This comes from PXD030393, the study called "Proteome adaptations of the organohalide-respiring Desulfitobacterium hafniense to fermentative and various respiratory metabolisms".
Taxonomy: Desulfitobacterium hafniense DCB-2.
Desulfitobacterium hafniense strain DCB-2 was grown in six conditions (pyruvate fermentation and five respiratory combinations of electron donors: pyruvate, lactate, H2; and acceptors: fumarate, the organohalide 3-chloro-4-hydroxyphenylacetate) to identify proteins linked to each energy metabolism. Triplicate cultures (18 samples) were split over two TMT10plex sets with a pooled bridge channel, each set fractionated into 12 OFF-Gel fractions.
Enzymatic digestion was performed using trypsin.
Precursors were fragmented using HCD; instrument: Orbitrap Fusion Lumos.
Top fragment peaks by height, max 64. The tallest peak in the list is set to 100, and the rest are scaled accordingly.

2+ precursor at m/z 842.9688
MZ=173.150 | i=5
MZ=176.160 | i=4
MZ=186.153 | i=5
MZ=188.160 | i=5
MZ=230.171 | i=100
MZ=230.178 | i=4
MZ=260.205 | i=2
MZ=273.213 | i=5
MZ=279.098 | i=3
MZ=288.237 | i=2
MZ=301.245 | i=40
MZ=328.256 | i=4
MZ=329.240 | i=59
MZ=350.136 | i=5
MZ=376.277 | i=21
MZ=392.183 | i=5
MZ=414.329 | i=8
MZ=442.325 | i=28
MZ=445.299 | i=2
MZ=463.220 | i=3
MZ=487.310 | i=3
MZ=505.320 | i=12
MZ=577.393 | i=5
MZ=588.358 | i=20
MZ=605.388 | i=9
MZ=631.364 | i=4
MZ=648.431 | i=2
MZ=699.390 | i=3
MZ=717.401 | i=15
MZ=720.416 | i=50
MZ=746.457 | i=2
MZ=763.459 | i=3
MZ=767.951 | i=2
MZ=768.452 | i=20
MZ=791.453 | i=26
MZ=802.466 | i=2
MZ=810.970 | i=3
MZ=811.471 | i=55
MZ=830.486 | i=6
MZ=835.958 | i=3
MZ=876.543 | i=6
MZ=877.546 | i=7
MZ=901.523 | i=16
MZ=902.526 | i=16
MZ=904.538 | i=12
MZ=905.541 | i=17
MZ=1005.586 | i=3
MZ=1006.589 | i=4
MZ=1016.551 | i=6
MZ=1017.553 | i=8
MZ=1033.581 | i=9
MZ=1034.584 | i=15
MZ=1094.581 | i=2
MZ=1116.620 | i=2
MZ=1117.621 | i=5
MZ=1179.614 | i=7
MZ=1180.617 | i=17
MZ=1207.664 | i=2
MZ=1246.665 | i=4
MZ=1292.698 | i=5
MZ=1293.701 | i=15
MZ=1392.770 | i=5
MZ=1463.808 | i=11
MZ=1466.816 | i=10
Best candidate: (tmt)-VIYDAIEM(ox)EK(tmt) (99%)
Modifications: a TMT 6/10/11-plex tag on the N-terminus, oxidation on M8 and a TMT 6/10/11-plex tag on K10
Chemical formula: C70[13C]8H127N13[15N]2O23S
Error: +4.2 ppm
Explained intensity: 68%
Bonds covered: 9 of 9
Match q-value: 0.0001
From protein: UspA domain protein (Dhaf_4616, B8FXL6)
Protein positions: 49-58
Taxon: Desulfitobacterium hafniense
Neutral mass: 1683.923 Da
Marked peaks: 230.171 -> intact tag, 301.245 -> a1, 329.240 -> b1, 350.136 -> YDA internal, 376.277 -> y1, 392.183 -> IYD internal, 414.329 -> a2, 442.325 -> b2, 463.220 -> IYDA internal, 487.310 -> y2-18, 505.320 -> y2, 577.393 -> a3, 588.358 -> y3-64, 605.388 -> b3, 717.401 -> y4-64, 720.416 -> b4, 763.459 -> a5, 791.453 -> b5, 810.970 -> p-64^2, 830.486 -> y5-64, 876.543 -> a6, 901.523 -> y6-64, 902.526 -> y6-64 iso1, 904.538 -> b6, 1005.586 -> a7, 1016.551 -> y7-64, 1033.581 -> b7, 1116.620 -> b8-64, 1179.614 -> y8-64, 1180.617 -> b8, 1292.698 -> y9-64